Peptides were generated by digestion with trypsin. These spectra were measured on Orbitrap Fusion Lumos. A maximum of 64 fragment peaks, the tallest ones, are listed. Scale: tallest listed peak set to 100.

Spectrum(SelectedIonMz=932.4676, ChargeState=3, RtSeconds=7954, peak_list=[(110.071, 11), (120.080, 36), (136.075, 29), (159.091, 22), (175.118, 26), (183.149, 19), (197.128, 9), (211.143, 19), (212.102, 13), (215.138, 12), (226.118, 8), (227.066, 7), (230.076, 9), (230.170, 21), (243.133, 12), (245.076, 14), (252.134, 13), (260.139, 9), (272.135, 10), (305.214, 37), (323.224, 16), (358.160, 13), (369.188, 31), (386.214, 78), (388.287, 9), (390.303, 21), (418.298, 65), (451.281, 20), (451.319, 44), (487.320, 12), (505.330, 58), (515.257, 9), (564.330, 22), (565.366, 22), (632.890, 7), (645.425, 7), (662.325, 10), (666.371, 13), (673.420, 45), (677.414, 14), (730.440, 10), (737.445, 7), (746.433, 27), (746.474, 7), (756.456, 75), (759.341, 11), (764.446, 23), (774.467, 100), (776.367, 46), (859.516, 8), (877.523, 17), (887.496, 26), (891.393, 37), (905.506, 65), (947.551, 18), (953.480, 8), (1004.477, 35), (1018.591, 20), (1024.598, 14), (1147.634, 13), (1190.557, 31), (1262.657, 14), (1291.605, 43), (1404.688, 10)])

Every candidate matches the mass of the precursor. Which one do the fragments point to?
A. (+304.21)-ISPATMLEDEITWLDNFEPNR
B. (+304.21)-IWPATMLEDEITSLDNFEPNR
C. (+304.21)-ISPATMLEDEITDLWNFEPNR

The answer is A.

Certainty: 99%
Explained peaks:
120.080 → Imm-F
159.091 → Imm-W
175.118 → y1
197.128 → int. IT-H2O
212.102 → int. PN
215.138 → int. IT
227.066 → int. ED-H2O
230.076 → int. DN
243.133 → int. LE
245.076 → int. ED
272.135 → y2-NH3
305.214 → cleaved tag
358.160 → int. LED
369.188 → y3-NH3
386.214 → y3
390.303 → a1
418.298 → b1
487.320 → b2-H2O
505.330 → b2
515.257 → y4
645.425 → a4
662.325 → y5
673.420 → b4
746.474 → a5
756.456 → b5-H2O
759.341 → y6-NH3
774.467 → b5
776.367 → y6
887.496 → b6-H2O
891.393 → y7
905.506 → b6
1004.477 → y8
1018.591 → b7
1147.634 → b8
1190.557 → y9
1262.657 → b9
1291.605 → y10
1404.688 → y11